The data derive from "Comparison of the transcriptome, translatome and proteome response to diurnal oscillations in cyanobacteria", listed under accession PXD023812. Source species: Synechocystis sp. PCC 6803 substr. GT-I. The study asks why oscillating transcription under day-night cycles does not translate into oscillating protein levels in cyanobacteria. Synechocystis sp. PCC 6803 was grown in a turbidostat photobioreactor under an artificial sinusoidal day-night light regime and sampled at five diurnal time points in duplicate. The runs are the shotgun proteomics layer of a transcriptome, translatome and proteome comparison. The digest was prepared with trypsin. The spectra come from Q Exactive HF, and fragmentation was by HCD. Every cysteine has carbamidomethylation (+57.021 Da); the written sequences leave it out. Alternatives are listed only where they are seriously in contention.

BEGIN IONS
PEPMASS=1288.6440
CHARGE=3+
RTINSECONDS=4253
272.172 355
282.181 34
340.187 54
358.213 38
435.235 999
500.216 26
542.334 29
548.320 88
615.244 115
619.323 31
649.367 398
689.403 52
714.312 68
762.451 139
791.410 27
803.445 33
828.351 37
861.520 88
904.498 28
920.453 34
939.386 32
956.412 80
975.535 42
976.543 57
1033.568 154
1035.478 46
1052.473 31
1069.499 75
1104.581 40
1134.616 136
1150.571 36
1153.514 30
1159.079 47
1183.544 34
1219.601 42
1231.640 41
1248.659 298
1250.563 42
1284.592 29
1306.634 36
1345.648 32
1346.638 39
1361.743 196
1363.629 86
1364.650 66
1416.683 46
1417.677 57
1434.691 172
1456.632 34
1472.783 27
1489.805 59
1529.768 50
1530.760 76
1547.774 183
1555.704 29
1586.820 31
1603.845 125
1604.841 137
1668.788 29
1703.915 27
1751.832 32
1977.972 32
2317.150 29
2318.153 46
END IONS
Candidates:
  IAPIFFNTAEDSGALPIECDVNQLNTGDVITIYPR [0.99]
Calculated monoisotopic mass: 3862.9088 Da | Precursor error: +0.4 ppm | Intensity explained: 86% | Protein match: Aconitate hydratase B (acnB, P74582) | Protein positions: 269-303 | Observed mass: 3862.910 Da
Peak labels: 272.172 (y(2)) | 282.181 (b(3)) | 340.187 (internal PIE) | 358.213 (internal PIF) | 435.235 (y(3)) | 500.216 (internal PIEC) | 542.334 (b(5)) | 548.320 (y(4)) | 615.244 (internal PIECD) | 619.323 (internal PIFFN) | 649.367 (y(5)) | 689.403 (b(6)) | 714.312 (internal PIECDV) | 762.451 (y(6)) | 803.445 (b(7)) | 861.520 (y(7)) | 904.498 (b(8)) | 975.535 (b(9)) | 976.543 (y(8)) | 1033.568 (y(9)) | 1104.581 (b(10)) | 1134.616 (y(10)) | 1150.571 (y(20)-NH3²⁺) | 1159.079 (y(20)²⁺) | 1219.601 (b(11)) | 1231.640 (y(11)-NH3) | 1248.659 (y(11)) | 1306.634 (b(12)) | 1345.648 (b(13)-H2O) | 1346.638 (b(13)-NH3) | 1361.743 (y(12)) | 1416.683 (b(14)-H2O) | 1417.677 (b(14)-NH3) | 1434.691 (b(14)) | 1472.783 (y(13)-NH3) | 1489.805 (y(13)) | 1529.768 (b(15)-H2O) | 1530.760 (b(15)-NH3) | 1547.774 (b(15)) | 1586.820 (y(14)-NH3) | 1603.845 (y(14)) | 1604.841 (y(14) iso1) | 1977.972 (y(17)) | 2317.150 (y(20)) | 2318.153 (y(20) iso1)